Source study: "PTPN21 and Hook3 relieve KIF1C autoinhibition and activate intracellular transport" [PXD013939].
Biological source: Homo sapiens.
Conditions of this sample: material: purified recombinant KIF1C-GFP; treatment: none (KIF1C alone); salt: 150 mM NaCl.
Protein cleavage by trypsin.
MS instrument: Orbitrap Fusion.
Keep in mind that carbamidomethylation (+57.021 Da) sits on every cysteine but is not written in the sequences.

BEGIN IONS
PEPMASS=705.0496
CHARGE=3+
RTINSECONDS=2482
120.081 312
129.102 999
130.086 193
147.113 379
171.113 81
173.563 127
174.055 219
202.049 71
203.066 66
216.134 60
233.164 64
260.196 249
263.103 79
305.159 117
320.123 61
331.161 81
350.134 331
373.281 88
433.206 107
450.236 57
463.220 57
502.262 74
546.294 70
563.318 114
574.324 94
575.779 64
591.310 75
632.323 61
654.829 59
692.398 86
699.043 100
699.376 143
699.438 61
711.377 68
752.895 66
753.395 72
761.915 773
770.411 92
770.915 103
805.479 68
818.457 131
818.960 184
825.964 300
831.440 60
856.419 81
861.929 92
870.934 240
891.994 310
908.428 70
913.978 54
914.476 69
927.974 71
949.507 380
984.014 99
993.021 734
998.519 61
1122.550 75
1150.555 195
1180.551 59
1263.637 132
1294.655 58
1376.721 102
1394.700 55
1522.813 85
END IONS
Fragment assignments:
immonium F	120.081
y1-18	129.102
y1-17	130.086
y1	147.113
internal-SD	203.066
b2	216.134
y2	260.196
internal-DF	263.103
internal-TW(diox)	320.123
b3	331.161
internal-SDF	350.134
y3	373.281
internal-LTW(diox)	433.206
internal-SDFI	463.220
internal-LTW(diox)L	546.294
a5	563.318
y4-17	574.324
b5	591.310
b11^2	654.829
y5	692.398
precursor-18^3	699.043
precursor-17^3	699.376
b12^2	711.377
b13-18^2	752.895
b13-18^2+i	753.395
y12^2	761.915
y6	805.479
y13^2	818.457
y13^2+i	818.960
b14-18^2	861.929
b14^2	870.934
y14^2	891.994
y15^2	949.507
b16^2	984.014
y16^2	993.021
b9	1122.550
Shortlist:
1. KSDFIPYRDSVLTW(diox)LLK (90%)
Calculated mass: 2112.1255 Da; Precursor error: +0.7 ppm; Matched intensity: 73%; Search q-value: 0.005; Source protein: Kinesin-like protein KIF1C (KIF1C, O43896); Protein positions: 294-310; Species: Homo sapiens; Observed mass: 2112.127 Da